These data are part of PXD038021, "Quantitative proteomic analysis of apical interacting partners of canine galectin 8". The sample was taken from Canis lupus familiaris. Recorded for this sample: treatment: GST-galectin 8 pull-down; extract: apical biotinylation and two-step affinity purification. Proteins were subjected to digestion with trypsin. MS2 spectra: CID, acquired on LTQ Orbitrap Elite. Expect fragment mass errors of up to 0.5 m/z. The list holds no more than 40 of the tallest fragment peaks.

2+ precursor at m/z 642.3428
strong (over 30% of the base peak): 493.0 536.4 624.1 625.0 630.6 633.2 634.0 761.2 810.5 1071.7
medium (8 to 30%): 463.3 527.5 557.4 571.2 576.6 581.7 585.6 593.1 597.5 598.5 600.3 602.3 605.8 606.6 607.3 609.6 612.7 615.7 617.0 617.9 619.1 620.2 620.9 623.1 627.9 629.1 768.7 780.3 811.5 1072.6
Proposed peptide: VISC[+71.0371]PHLGASTK
Est. probability: 90%
Mods: propionamide on C4; Monoisotopic mass: 1282.6704 Da; Precursor mass error: +0.5 ppm; Share of listed intensity explained: 45%; Backbone bonds with an ion: 7 of 11; Neutral mass: 1282.671 Da; Order not shown by the fragments: G8-K12
Peak annotations: y5 463.3, y6 576.6, y8 810.5, y9++ 493.0, y10 1071.7, y10++ 536.4, y11++ 593.1, b5 571.2, prec-H2O++ 633.2, y8 isotope 811.5, y10 isotope 1072.6